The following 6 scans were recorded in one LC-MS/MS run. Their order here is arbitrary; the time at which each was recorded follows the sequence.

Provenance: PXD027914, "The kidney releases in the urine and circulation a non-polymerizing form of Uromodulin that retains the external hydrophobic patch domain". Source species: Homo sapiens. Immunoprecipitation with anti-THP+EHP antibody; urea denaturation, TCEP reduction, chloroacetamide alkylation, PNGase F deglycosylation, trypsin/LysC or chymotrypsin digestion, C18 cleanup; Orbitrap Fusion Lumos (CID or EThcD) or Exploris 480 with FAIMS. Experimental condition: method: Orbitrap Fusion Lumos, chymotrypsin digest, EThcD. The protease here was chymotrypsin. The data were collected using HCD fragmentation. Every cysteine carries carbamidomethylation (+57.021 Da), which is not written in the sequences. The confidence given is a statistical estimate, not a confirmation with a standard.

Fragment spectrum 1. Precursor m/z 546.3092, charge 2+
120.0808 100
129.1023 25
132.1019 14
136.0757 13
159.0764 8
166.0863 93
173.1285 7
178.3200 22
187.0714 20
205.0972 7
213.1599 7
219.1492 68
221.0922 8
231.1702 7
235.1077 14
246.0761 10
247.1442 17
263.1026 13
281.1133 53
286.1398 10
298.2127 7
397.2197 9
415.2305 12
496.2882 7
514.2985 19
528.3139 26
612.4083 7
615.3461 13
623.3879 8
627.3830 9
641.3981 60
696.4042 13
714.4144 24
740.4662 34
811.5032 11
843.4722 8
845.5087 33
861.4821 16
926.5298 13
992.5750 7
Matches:
#1 GASKALLVADF (confidence 0.99)
Marked peaks: Imm-F at 120.0808, int(AS) at 159.0764, y(1)+ at 166.0863, int(AD) at 187.0714, int(LV) at 213.1599, y(2)-H2O+ at 263.1026, y(2)+ at 281.1133, int(VAD) at 286.1398, int(ALL) at 298.2127, b(5)-H2O+ at 397.2197, b(5)+ at 415.2305, b(6)+ at 528.3139, b(7)-H2O+ at 623.3879, b(7)+ at 641.3981, b(8)+ at 740.4662, b(9)+ at 811.5032, b(10)+ at 926.5298
Recorded at 66.5 min

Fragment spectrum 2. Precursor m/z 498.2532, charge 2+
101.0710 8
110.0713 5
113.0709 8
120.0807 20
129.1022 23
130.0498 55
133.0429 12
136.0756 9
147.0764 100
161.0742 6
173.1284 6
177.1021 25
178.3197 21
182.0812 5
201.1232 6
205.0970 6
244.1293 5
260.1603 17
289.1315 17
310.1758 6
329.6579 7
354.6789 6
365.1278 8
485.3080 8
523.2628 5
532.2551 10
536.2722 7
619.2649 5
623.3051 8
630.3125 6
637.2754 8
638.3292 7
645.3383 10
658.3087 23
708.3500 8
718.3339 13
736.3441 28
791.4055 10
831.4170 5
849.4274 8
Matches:
#1 GFCKGSVIQ (confidence 0.99)
Marked peaks: Imm-Q at 101.0710, Imm-F at 120.0807, y(1)-NH3+ at 130.0498, Imm-C(cam) at 133.0429, y(1)+ at 147.0764, a(2)+ at 177.1021, b(2)+ at 205.0970, int(GSV) at 244.1293, y(2)+ at 260.1603, int(CK) at 289.1315, b(3)+ at 365.1278, b(6)-H2O+ at 619.2649, b(6)+ at 637.2754, a(7)+ at 708.3500, b(7)-H2O+ at 718.3339, b(7)+ at 736.3441, y(7)+ at 791.4055, b(8)-H2O+ at 831.4170, b(8)+ at 849.4274
Recorded at 19.4 min

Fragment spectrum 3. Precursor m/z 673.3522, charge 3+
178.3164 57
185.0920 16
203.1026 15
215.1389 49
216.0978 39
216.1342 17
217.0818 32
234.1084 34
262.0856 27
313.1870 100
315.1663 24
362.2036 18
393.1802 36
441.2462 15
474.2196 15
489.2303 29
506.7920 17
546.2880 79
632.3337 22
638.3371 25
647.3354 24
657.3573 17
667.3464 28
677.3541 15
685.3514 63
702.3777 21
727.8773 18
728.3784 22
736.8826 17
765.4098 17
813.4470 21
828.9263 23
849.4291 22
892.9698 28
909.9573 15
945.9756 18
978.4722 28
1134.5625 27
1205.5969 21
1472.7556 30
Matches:
#1 KADSSPVKAGVETTTPSKQS (confidence 0.99)
Marked peaks: int(SP) at 185.0920, int(TT) at 203.1026, y(2)-H2O+ at 216.0978, int(SK) at 216.1342, y(2)-NH3+ at 217.0818, y(2)+ at 234.1084, int(PSK) at 313.1870, b(3)+ at 315.1663, y(3)+ at 362.2036, int(PSKQ) at 441.2462, b(5)+ at 489.2303, y(5)+ at 546.2880, y(6)+ at 647.3354, a(7)+ at 657.3573, y(13)++ at 667.3464, b(14)-H2O++ at 677.3541, b(7)+ at 685.3514, b(15)-H2O++ at 727.8773, b(15)-H2O++ M+1 at 728.3784, b(15)++ at 736.8826, y(15)++ at 765.4098, b(8)+ at 813.4470, b(17)++ at 828.9263, y(8)+ at 849.4291, b(18)++ at 892.9698, y(18)++ at 909.9573, y(9)+ at 978.4722, y(11)+ at 1134.5625, y(12)+ at 1205.5969, b(15)+ at 1472.7556
Recorded at 7.6 min

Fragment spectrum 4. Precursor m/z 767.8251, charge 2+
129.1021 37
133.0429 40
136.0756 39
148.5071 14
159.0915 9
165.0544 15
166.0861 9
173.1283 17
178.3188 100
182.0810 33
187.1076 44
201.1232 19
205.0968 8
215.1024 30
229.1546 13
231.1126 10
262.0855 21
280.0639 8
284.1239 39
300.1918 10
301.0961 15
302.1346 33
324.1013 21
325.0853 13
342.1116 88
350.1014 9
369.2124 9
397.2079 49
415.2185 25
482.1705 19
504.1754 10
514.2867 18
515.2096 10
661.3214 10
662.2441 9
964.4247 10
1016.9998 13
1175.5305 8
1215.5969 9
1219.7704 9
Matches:
#1 N[+0.9840]VSLVM[+15.9949]SDTAGTCY (confidence 0.98)
Marked peaks: Imm-C(cam) at 133.0429, Imm-Y at 136.0756, int(SL-CO) at 173.1283, y(1)+ at 182.0810, a(2)+ at 187.1076, int(SL) at 201.1232, b(2)+ at 215.1024, int(TC) at 262.0855, b(3)-H2O+ at 284.1239, int(VSL) at 300.1918, b(3)+ at 302.1346, y(2)-H2O+ at 324.1013, y(2)+ at 342.1116, int(M[+15.9949]SD) at 350.1014, b(4)-H2O+ at 397.2079, b(4)+ at 415.2185, y(4)-H2O+ at 482.1705, b(5)+ at 514.2867, b(6)+ at 661.3214, b(9)+ at 964.4247, b(12)-H2O+ at 1175.5305
Recorded at 102.1 min

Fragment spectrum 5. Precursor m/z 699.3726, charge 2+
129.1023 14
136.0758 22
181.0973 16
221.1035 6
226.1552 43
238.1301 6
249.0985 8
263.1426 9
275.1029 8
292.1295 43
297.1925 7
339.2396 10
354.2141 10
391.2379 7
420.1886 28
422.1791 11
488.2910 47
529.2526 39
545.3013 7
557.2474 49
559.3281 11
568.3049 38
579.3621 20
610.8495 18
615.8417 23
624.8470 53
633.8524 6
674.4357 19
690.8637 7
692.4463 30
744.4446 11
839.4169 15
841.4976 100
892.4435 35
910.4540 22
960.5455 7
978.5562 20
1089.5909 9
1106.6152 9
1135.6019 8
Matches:
#1 YQQHPGKAPKLM (confidence 0.99)
Marked peaks: Imm-Y at 136.0758, int(PK) at 226.1552, y(2)+ at 263.1426, b(2)-NH3+ at 275.1029, b(2)+ at 292.1295, int(KAP) at 297.1925, int(PKL) at 339.2396, int(PGKA) at 354.2141, y(3)+ at 391.2379, b(3)+ at 420.1886, y(4)+ at 488.2910, a(4)+ at 529.2526, y(10)-NH3++ at 545.3013, b(4)+ at 557.2474, y(5)+ at 559.3281, b(10)++ at 568.3049, int(PGKAPK) at 579.3621, b(11)-H2O++ at 615.8417, b(11)++ at 624.8470, precursor-NH3++ at 690.8637, y(7)+ at 744.4446, b(7)+ at 839.4169, y(8)+ at 841.4976, b(8)-H2O+ at 892.4435, b(8)+ at 910.4540, y(9)+ at 978.5562, y(10)-NH3+ at 1089.5909, y(10)+ at 1106.6152, b(10)+ at 1135.6019
Recorded at 8.1 min

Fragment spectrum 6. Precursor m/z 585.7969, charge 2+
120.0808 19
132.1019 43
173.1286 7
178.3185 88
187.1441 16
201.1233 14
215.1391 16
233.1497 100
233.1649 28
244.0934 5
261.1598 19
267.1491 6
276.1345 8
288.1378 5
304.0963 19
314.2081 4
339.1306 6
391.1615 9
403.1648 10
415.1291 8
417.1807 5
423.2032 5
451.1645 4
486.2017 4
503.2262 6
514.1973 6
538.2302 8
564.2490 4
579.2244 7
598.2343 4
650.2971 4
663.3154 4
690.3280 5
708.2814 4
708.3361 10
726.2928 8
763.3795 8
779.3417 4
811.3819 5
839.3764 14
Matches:
#1 IFFQDGMVTL (confidence 0.99)
Marked peaks: Imm-F at 120.0808, y(1)+ at 132.1019, int(VT-CO) at 173.1286, int(VT) at 201.1233, y(2)-H2O+ at 215.1391, y(2)+ at 233.1497, a(2)+ at 233.1649, int(QD) at 244.0934, b(2)+ at 261.1598, int(FQ) at 276.1345, int(GMV) at 288.1378, int(DGM) at 304.0963, y(3)-H2O+ at 314.2081, int(FQD) at 391.1615, int(DGMV) at 403.1648, int(FFQ) at 423.2032, int(FFQD) at 538.2302, b(6)-H2O+ at 690.3280, b(6)+ at 708.3361, a(7)+ at 811.3819, b(7)+ at 839.3764
Recorded at 138.0 min